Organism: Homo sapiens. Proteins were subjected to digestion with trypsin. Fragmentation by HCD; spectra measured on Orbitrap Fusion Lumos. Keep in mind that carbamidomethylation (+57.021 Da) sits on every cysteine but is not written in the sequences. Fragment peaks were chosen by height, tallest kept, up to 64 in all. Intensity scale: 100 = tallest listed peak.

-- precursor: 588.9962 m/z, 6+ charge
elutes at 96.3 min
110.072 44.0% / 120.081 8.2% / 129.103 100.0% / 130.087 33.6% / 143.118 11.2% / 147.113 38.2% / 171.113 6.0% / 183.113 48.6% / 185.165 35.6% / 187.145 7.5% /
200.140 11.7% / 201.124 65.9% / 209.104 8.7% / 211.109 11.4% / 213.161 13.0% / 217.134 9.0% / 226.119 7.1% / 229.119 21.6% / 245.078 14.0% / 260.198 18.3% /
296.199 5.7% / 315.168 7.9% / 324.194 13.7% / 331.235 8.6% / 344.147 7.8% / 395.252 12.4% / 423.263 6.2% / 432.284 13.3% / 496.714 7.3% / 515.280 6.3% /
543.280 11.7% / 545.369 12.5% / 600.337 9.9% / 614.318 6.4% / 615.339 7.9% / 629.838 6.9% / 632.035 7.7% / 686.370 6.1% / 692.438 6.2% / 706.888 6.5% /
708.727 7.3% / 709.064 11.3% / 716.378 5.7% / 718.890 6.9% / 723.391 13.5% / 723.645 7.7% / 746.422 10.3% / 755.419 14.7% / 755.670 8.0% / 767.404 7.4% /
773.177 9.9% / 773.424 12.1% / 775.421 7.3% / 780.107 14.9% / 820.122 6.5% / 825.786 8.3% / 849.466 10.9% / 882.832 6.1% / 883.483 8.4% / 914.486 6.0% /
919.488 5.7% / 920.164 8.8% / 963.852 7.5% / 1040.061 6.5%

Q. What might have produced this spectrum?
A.
1) EVIVAKDEVAHTLTENRVLQNSRHPFLTALK (confident)

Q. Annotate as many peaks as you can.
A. 110.072 = imm(H), 120.081 = imm(F), 129.103 = y1-H2O, 130.087 = y1-NH3, 143.118 = internal-VA-CO, 147.113 = y1, 171.113 = internal-VA, 185.165 = internal-VI-CO, 200.140 = internal-AK, 201.124 = a2, 209.104 = internal-AH, 211.109 = b2-H2O, 213.161 = internal-VI, 229.119 = b2, 245.078 = internal-DE, 260.198 = y2, 315.168 = internal-AKD, 324.194 = b3-H2O, 331.235 = y3, 344.147 = internal-DEV, 395.252 = y7++, 423.263 = b4-H2O, 432.284 = y4, 545.369 = y5, 632.035 = y16+++, 692.438 = y6, 708.727 = y18+++, 709.064 = y18+++ iso1, 746.422 = y19+++, 780.107 = y20+++, 825.786 = y21+++, 849.466 = y22+++, 963.852 = y25+++

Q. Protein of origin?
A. RAC-alpha serine/threonine-protein kinase (AKT1, P31749), residues 184 to 214.